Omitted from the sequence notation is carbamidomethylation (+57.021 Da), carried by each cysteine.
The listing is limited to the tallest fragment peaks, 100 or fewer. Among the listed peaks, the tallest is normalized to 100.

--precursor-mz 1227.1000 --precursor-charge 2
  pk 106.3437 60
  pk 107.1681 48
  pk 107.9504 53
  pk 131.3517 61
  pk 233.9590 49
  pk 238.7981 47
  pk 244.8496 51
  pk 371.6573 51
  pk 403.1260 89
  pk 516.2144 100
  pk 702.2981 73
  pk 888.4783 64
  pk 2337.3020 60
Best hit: (+42.01)-ACELWEQILQDHPTDMLALK (possible, 40%)
Ion assignments: 888.4783 is y8, 403.1260 is b3, 516.2144 is b4, 702.2981 is b5

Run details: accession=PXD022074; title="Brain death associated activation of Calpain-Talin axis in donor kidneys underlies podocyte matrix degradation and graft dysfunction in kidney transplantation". Taxon: Homo sapiens. Sample conditions: run type: fraction series; material: kidney cortex biopsy, pooled; fraction: gel slice 14. Proteins were subjected to digestion with trypsin. Acquisition instrument: Q Exactive HF.